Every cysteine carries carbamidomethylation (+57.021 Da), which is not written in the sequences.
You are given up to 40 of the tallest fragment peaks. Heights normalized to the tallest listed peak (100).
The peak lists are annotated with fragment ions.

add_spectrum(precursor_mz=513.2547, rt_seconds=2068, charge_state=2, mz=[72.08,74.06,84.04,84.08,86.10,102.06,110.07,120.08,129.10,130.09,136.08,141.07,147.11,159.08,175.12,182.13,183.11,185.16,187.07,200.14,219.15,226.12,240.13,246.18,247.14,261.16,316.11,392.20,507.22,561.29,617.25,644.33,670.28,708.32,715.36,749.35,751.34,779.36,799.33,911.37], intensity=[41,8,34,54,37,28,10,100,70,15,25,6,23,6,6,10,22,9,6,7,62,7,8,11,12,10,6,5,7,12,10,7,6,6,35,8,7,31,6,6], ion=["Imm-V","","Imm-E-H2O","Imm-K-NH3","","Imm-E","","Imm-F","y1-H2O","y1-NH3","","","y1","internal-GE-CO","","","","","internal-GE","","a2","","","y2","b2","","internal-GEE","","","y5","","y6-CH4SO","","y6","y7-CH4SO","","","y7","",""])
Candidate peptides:
  FVAM(ox)GEEVK (99%)
Mods: oxidation on M4; Formula: C45H72N10O15S; Theoretical neutral mass: 1024.4899 Da; Share of listed intensity explained: 72%; Bond coverage: 5 of 8; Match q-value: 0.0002; Source protein: Translocation protein SEC62 (MEDL_47116, A0A8S3U0C8); Organism: Mytilus edulis

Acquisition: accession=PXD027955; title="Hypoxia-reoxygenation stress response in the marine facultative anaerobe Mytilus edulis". Organism(s): Mytilus edulis. Sample details: material: digestive gland mitochondria; extract: phosphoprotein enrichment; treatment: hypoxia-reoxygenation (10 min anoxia, 15 min reoxygenation). Proteins were proteolysed with trypsin. Instrument: Q Exactive.